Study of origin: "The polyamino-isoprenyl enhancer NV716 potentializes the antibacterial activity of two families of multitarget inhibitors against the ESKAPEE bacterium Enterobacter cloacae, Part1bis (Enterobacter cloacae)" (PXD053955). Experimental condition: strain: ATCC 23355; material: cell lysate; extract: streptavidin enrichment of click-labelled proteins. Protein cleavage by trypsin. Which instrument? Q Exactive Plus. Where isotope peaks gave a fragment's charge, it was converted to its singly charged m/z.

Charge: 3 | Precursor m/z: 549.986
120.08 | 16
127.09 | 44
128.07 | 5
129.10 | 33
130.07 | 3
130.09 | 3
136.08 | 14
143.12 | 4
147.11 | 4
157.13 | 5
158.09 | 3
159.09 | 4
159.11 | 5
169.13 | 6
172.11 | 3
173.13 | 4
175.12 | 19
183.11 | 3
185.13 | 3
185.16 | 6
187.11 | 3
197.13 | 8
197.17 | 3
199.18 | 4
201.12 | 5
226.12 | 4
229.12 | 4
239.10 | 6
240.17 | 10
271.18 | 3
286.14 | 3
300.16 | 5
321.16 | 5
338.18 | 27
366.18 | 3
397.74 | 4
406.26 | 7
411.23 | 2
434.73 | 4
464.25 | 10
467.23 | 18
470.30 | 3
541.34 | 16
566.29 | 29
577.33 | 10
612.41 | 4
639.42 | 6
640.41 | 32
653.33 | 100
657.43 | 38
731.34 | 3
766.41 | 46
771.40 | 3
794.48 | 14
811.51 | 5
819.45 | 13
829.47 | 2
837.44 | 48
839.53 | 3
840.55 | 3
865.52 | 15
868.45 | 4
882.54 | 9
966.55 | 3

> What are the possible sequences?
KIIDAVK[Carbamyl]ALSVEYR (prob. 90%)

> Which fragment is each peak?
m/z 136.08: Y immonium
m/z 157.13: int AL-28
m/z 158.09: y1-17
m/z 159.11: int SV-28
m/z 169.13: b3-18^2+
m/z 173.13: int LS-28
m/z 175.12: y1
m/z 183.11: int LS-18
m/z 185.13: int AL
m/z 187.11: int SV
m/z 201.12: int LS
m/z 229.12: int ID
m/z 271.18: int VK[Carbamyl]
m/z 286.14: int DAV
m/z 300.16: int IDA
m/z 321.16: y2-17
m/z 338.18: y2
m/z 397.74: b7-17^2+
m/z 406.26: b7^2+
m/z 467.23: y3
m/z 470.30: b4
m/z 541.34: b5
m/z 566.29: y4
m/z 612.41: a6
m/z 640.41: b6
m/z 653.33: y5
m/z 766.41: y6
m/z 794.48: b7-17
m/z 811.51: b7
m/z 819.45: y7-18
m/z 837.44: y7
m/z 865.52: b8-17
m/z 882.54: b8

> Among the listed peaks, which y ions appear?
y1, y2, y3, y4, y5, y6 and y7.